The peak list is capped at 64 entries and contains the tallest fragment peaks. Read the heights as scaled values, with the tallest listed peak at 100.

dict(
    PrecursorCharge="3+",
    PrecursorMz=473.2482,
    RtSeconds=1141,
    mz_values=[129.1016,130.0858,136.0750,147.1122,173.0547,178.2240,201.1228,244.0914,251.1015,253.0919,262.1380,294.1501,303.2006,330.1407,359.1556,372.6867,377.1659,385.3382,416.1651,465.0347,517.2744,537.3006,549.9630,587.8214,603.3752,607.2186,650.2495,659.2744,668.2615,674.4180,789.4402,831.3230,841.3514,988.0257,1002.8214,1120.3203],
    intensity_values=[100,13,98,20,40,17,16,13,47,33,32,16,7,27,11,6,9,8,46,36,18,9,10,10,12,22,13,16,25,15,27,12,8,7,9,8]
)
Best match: DGATGNIDAATKVGK
Match confidence: 99%
Modifications: none
Precursor mass error: +1.3 ppm
Share of listed intensity explained: 34%
Bond coverage: 8 of 14
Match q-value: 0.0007
What each peak is:
* 129.1016 = y1-18
* 130.0858 = y1-17
* 147.1122 = y1
* 173.0547 = b2
* 244.0914 = b3
* 303.2006 = y3
* 359.1556 = int. DAAT
* 537.3006 = y11^2
* 587.8214 = y12^2
* 603.3752 = y6
* 674.4180 = y7
* 789.4402 = y8

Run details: Digestion enzyme: trypsin. The instrument was Orbitrap Fusion Lumos, and the fragmentation method was HCD.